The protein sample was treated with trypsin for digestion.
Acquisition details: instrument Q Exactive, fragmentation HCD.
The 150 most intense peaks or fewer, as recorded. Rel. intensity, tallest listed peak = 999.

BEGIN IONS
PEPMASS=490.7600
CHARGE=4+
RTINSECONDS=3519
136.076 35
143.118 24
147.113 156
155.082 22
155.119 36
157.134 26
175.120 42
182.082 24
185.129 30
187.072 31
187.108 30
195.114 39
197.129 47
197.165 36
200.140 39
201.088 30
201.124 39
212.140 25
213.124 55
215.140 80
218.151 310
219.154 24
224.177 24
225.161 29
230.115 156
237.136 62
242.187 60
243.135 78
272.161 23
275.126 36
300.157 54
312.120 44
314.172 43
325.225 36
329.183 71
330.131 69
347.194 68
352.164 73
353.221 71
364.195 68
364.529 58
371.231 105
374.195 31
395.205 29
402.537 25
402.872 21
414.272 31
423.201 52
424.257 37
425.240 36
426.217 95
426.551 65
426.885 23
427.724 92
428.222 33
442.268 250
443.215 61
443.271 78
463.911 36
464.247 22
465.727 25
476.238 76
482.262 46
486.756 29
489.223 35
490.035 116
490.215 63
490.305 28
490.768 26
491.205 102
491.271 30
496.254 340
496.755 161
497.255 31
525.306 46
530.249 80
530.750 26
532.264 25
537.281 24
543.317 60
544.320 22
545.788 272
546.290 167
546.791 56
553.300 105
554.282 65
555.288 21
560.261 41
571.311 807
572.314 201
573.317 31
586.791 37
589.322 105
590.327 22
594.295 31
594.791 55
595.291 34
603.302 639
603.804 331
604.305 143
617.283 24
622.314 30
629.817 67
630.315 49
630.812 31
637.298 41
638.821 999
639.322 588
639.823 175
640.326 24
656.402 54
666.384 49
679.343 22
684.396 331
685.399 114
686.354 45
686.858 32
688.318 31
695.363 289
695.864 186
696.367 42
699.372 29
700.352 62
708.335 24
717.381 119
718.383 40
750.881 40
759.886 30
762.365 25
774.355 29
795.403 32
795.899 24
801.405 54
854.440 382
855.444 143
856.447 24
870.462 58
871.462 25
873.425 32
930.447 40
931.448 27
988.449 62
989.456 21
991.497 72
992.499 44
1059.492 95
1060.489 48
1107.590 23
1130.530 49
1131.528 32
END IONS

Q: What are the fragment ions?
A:
147.113	y1
218.151	y2
347.194	y3
476.238	y4
589.322	y5
717.381	y6
854.440	y7
427.724	y7²⁺
991.497	y8
496.254	y8²⁺
545.788	y9²⁺
364.195	y9³⁺
603.302	y10²⁺
402.537	y10³⁺
638.821	y11²⁺
426.217	y11³⁺
695.363	y12²⁺
463.911	y12³⁺
759.886	y13²⁺
795.403	y14²⁺
242.187	b2
371.231	b3
442.268	b4
571.311	b5
684.396	b6
870.462	b8
686.354	b12²⁺
200.140	y2-H2O
201.124	y2-NH3
329.183	y3-H2O
699.372	y6-H2O
700.352	y6-NH3
594.295	y10-H2O²⁺
594.791	y10-NH3²⁺
629.817	y11-H2O²⁺
750.881	y13-H2O²⁺
224.177	b2-H2O
225.161	b2-NH3
353.221	b3-H2O
424.257	b4-H2O
425.240	b4-NH3
213.124	b4-NH3²⁺
553.300	b5-H2O
554.282	b5-NH3
666.384	b6-H2O
414.272	a4
543.317	a5
656.402	a6
157.134	internal LA-CO
185.129	internal LA
187.072	internal AD
201.088	internal EA
215.140	internal LE-CO
237.136	internal VH
243.135	internal LE
275.126	internal HH
300.157	internal LAD
312.120	internal EAE-H2O
314.172	internal LEA
330.131	internal EAE
352.164	internal DVH
374.195	internal VHH
423.201	internal ADVH
443.215	internal LEAE
489.223	internal DVHH
219.154	y2 iso1
364.529	y9³⁺ iso1
402.872	y10³⁺ iso1
426.551	y11³⁺ iso1
426.885	y11³⁺ iso2
428.222	y7²⁺ iso1
443.271	b4 iso1
464.247	y12³⁺ iso1
496.755	y8²⁺ iso1
497.255	y8²⁺ iso2
544.320	a5 iso1
546.290	y9²⁺ iso1
546.791	y9²⁺ iso2
555.288	b5-NH3 iso1
572.314	b5 iso1
573.317	b5 iso2
590.327	y5 iso1
595.291	y10-NH3²⁺ iso1
603.804	y10²⁺ iso1
604.305	y10²⁺ iso2
630.315	y11-H2O²⁺ iso1
630.812	y11-H2O²⁺ iso2
639.322	y11²⁺ iso1
639.823	y11²⁺ iso2
640.326	y11²⁺ iso3
685.399	b6 iso1
686.858	b12²⁺ iso1
695.864	y12²⁺ iso1
696.367	y12²⁺ iso2
718.383	y6 iso1
795.899	y14²⁺ iso1
855.444	y7 iso1
856.447	y7 iso2
871.462	b8 iso1
992.499	y8 iso1

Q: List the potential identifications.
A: KLEAELADVHHQLEEAK
Assignment confidence: secure